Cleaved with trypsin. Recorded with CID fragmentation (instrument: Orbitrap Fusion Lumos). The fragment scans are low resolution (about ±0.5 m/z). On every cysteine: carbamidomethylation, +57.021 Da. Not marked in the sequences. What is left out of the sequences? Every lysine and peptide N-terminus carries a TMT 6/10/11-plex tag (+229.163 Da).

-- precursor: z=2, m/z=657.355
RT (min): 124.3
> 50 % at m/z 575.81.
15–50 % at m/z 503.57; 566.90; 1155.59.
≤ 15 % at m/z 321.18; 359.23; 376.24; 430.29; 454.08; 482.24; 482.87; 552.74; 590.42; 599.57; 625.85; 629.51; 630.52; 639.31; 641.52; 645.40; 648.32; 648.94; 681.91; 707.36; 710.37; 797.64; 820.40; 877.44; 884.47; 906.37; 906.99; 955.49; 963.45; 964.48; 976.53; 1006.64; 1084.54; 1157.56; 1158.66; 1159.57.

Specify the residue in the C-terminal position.
Tyrosine (Y).

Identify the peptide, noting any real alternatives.
EAYNLGVRY
Confidence: 0.99

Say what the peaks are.
* 566.90 = b8++
* 955.49 = y8
* 648.32 = p-H2O++
* 707.36 = b4
* 877.44 = b6
* 976.53 = b7
* 590.42 = y5-NH3
* 359.23 = b1
* 820.40 = b5
* 884.47 = y7
* 430.29 = b2
* 321.18 = y2-NH3